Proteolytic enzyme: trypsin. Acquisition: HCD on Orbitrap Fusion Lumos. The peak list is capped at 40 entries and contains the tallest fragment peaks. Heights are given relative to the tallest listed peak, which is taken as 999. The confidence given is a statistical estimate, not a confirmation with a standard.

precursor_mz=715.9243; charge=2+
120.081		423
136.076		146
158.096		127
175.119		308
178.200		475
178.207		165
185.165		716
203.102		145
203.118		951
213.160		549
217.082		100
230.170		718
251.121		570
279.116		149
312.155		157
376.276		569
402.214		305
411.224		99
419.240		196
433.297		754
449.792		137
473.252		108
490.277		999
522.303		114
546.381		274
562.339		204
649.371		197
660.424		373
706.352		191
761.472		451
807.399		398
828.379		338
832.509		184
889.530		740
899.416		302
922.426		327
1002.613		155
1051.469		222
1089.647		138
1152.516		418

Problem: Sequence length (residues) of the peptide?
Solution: Length: 12 residues.

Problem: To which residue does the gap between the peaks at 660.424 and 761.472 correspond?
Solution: Peak-to-peak difference 101.048; matches threonine (T), residue mass 101.048.

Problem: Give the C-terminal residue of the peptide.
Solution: The residue is lysine (K).

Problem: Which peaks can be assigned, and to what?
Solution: a2 185.165, b2 213.160, whole tag 230.170, y1 376.276, b4-H2O 411.224, y2 433.297, y3 546.381, y4 660.424, y5 761.472, y6 832.509, y7 889.530, y8 1002.613, y9 1089.647

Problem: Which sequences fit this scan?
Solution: VIESLGATNLGK[TMT6plex] (confidence 0.99)

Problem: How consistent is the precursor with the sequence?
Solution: Calc. m/z 715.9244, error -0.2 ppm.

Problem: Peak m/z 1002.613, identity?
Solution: The ion y8 accounts for m/z 1002.613: the last 8 residues (LGATNLGK), charge 1+.